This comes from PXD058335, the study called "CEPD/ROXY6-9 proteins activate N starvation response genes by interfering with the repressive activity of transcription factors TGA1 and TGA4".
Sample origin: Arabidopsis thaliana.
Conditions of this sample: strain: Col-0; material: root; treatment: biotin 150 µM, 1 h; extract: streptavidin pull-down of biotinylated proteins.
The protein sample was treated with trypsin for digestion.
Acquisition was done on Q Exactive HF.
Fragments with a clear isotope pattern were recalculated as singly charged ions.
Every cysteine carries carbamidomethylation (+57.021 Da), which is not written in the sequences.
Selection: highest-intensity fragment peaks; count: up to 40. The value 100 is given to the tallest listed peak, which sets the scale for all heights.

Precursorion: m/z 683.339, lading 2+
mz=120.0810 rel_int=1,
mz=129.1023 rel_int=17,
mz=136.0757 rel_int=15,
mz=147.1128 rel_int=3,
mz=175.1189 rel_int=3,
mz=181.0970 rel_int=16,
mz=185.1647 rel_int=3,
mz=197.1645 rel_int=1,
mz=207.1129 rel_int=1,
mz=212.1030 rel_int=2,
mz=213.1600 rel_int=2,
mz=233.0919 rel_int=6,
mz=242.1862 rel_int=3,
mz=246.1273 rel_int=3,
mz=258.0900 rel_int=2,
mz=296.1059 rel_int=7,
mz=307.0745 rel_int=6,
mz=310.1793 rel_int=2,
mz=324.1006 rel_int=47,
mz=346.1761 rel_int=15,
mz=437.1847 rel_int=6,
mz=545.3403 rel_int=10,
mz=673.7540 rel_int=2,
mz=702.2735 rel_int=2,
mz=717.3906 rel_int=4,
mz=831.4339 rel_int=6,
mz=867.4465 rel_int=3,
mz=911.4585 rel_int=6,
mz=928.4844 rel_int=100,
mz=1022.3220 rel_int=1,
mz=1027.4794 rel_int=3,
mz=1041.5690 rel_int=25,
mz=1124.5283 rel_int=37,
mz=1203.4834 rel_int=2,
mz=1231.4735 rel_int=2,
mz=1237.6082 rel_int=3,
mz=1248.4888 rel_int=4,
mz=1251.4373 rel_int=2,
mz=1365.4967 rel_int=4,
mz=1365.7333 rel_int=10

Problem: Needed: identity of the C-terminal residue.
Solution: Lysine, symbol K.

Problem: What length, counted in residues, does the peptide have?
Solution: The peptide has 11 residues.

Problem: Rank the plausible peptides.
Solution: QLPCSLEDLYK
How sure: 95%
Also possible: none in contention

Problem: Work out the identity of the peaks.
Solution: y1-18 at 129.1023, imm. Y at 136.0757, y1 at 147.1128, y2 at 310.1793, y7 at 867.4465, y8 at 1027.4794, y9 at 1124.5283, y10 at 1237.6082
Another precursor seems to contribute: YCLPNGDSGIIR (2+, m/z 682.83): y1 at 175.1189, b2 at 324.1006, b3 at 437.1847, y5 at 545.3403, y7 at 717.3906, y8 at 831.4339, y9 at 928.4844, y10 at 1041.5690